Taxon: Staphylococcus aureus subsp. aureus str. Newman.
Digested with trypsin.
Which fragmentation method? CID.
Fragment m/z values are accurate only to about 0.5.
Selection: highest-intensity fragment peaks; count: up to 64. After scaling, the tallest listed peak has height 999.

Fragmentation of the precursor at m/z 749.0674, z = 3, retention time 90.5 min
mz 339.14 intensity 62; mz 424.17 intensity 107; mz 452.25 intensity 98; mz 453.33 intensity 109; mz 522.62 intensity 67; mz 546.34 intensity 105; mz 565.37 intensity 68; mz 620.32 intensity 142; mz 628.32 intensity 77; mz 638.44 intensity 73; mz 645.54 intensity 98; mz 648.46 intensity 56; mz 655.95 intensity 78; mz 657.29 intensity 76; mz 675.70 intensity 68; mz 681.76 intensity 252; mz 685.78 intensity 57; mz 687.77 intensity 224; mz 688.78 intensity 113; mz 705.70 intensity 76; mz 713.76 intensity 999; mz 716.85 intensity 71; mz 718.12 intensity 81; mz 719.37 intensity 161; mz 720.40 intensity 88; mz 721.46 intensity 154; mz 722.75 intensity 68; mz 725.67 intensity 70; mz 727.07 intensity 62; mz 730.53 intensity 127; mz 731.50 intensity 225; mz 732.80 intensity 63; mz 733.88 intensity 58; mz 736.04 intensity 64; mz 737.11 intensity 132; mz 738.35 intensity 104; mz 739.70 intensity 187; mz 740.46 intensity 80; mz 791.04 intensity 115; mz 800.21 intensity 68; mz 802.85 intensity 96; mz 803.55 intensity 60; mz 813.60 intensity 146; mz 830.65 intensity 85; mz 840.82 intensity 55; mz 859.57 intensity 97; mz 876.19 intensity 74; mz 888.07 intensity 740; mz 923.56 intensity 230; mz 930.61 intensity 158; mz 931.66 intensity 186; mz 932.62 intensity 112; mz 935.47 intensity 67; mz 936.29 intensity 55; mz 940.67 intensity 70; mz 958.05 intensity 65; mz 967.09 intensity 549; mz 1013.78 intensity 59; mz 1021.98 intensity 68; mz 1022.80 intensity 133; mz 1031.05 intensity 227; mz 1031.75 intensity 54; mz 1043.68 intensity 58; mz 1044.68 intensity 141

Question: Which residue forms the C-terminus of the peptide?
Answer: Glycine [G].

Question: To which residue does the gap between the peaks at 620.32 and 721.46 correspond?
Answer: gap=101.14; residue=threonine (T); residue mass=101.05

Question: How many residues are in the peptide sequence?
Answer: Number of residues: 22.

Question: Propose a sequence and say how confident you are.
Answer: ALQSAGLEVTAIRDVTPVPHNG, probability 0.99

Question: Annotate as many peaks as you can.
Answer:
y4	424.17
b5-H2O	453.33
y10++	546.34
y6	620.32
y12++	638.44
b13++	655.95
b14++	713.76
y7	721.46
y15++	802.85
b16++	813.60
y16++	859.57
y17++	888.07
y18++	923.56
y9	935.47
y19++	967.09
y20++	1031.05

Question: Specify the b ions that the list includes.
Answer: b13, b14 and b16.

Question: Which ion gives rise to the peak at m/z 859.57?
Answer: Ion y16++ is the peak at m/z 859.57: the last 16 residues (LEVTAIRDVTPVPHNG), charge 2+.